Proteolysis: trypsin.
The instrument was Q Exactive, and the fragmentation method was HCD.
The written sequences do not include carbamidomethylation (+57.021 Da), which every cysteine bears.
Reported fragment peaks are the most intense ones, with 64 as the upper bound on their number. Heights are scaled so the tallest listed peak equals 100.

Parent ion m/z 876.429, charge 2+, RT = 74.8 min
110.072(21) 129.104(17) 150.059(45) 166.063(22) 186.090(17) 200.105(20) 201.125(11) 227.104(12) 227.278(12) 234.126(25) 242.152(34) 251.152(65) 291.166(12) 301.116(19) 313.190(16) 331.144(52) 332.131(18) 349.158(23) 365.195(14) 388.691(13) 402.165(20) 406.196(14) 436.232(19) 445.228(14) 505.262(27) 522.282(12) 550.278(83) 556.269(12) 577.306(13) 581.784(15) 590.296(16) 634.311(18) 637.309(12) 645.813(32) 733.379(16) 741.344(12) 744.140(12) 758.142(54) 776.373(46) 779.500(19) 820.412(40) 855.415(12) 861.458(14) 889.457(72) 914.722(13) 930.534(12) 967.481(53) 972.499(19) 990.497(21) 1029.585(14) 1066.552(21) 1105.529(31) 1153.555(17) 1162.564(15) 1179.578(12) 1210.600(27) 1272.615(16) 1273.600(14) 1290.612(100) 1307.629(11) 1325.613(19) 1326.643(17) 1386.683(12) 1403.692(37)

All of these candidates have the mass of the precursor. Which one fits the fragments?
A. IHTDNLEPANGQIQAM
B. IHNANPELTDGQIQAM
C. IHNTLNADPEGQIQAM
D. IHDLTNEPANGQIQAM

B, namely IHNANPELTDGQIQAM.

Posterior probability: 99%
What each peak is: y(1) = 150.059, y(3) = 349.158, y(5) = 590.296, b(2) = 251.152, b(3) = 365.195, b(4) = 436.232, b(5) = 550.278, b(7) = 776.373, b(8) = 889.457, b(8) 2+ = 445.228, b(9) = 990.497, b(10) = 1105.529, b(11) = 1162.564, b(11) 2+ = 581.784, b(12) = 1290.612, b(12) 2+ = 645.813, b(13) = 1403.692, y(3)-H2O = 331.144, y(3)-NH3 = 332.131, b(9)-H2O = 972.499, b(12)-H2O = 1272.615, b(12)-NH3 = 1273.600, b(13)-NH3 = 1386.683, a(5) = 522.282, a(8) = 861.458, internal NA = 186.090, internal QA = 200.105, internal PE = 227.104, internal QI = 242.152, internal DGQ = 301.116, internal IQA = 313.190, internal TDGQ = 402.165, imm. H = 110.072